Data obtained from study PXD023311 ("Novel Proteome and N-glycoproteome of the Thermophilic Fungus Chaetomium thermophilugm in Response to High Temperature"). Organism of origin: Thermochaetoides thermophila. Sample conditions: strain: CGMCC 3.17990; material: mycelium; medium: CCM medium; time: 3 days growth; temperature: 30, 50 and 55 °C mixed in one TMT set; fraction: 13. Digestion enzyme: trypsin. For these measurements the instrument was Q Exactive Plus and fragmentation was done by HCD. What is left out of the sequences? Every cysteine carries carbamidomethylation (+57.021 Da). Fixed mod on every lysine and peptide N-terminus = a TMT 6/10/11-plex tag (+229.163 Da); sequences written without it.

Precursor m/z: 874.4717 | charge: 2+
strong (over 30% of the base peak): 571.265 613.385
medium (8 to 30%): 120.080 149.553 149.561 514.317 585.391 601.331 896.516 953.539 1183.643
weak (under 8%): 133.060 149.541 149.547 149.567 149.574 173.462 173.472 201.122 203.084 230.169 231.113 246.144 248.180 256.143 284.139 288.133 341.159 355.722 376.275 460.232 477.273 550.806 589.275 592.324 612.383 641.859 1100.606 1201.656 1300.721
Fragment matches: 133.060: y1, 246.144: y2, 514.317: b3, 613.385: b4, 896.516: b6, 953.539: b7, 1100.606: b8, 1201.656: b9, 1300.721: b10, 1183.643: b9-H2O, 585.391: a4, 201.122: internal-TV, 203.084: internal-MA, 256.143: internal-PW-CO, 284.139: internal-PW, 341.159: internal-PWG, 589.275: internal-PWGFT, 120.080: immonium F, 230.169: whole tag
Assignment: NLGVPWGFTVMALN - very strong, 99%
Chemical formula: C79[13C]4H127N18[15N]O20S | Calculated monoisotopic mass: 1746.9330 Da | Precursor mass error: -2.4 ppm | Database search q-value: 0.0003 | Protein match: Uncharacterized protein (CTHT_0018540, G0S2U7) | Location: 194-207 | Protein's organism: Chaetomium thermophilum | Measured neutral mass: 1746.929 Da